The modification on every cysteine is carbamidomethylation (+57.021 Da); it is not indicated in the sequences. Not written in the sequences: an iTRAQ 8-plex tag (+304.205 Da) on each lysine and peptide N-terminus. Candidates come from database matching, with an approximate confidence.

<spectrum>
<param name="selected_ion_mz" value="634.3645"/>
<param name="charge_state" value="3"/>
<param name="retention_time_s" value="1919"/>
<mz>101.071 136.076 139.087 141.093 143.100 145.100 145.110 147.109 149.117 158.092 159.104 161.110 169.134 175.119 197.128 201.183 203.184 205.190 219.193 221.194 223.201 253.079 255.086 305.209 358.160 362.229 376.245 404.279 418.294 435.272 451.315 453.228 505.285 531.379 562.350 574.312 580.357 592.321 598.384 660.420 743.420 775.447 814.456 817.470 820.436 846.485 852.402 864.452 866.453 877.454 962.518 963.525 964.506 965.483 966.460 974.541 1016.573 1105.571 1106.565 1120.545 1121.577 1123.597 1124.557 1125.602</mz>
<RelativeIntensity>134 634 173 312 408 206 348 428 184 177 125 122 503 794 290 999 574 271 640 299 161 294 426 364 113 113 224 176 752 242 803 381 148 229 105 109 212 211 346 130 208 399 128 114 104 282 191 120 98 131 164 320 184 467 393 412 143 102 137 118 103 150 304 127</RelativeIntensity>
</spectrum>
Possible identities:
* ILEDAQIAYEK (prob. 99%)
Chemical formula: C72[13C]14H141N19[15N]2O26
Theoretical neutral mass: 1900.0767 Da
Bond coverage: 10 of 10
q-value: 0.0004
Source protein: Uncharacterized protein (MAE_51710, B0JXA6)
Residues: 73-83
Order not fixed by the main ion series: none
Annotated peaks:
451.32: y1
580.36: y2
743.42: y3
814.46: y4
418.29: b1
531.38: b2
660.42: b3
775.45: b4
846.49: b5
974.54: b6
562.35: y2-18
358.16: internal LED
101.07: imm(Q)
136.08: imm(Y)
305.21: cleaved tag

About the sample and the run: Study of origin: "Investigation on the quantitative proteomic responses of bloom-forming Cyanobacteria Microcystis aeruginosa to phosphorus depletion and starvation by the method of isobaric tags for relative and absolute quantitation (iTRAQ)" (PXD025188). The analysed material came from Microcystis aeruginosa. Sample conditions: strain: FACHB-905; material: cells; medium: BG-11 with varied phosphorus; time: 7 days; mixed conditions: phosphorus 5.4 mg/L (2 replicates), 0.054 mg/L (3 replicates), 0 mg/L (3 replicates); fraction: SCX fraction 5. Protein cleavage by trypsin. Recorded with HCD fragmentation (instrument: Q Exactive HF).